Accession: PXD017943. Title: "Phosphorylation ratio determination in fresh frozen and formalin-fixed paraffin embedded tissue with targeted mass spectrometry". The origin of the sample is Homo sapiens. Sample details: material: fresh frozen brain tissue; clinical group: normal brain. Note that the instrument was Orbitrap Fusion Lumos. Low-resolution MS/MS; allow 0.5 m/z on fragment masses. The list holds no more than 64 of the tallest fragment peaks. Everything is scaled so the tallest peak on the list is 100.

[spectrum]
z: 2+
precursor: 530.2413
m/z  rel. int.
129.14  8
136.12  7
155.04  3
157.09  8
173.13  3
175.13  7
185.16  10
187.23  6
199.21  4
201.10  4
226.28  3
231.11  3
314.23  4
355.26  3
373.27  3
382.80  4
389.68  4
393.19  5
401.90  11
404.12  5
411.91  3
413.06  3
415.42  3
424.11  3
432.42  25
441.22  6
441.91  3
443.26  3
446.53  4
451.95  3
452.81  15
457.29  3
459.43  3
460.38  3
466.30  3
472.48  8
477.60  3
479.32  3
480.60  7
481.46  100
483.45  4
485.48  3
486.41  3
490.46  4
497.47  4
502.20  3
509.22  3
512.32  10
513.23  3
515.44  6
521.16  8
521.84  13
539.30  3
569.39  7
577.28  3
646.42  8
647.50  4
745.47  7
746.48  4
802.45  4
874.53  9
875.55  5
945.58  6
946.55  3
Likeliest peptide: SEVAS(+79.97)QFIV (moderate); S(+79.97)EVASQFIV (very weak)
Positional isomers that this scan does not fully resolve.
Observed mass: 1058.468 Da
Fragment assignments (best match): 481.46 is precursor-H3PO4++ | 874.53 is y8-H3PO4+ | 646.42 is y6-H3PO4+ | 745.47 is y7-H3PO4+ | 875.55 is y8-H3PO4+ iso1 | 647.50 is y6-H3PO4+ iso1 | 199.21 is b2-H2O+ | 746.48 is y7-H3PO4+ iso1 | 231.11 is y2+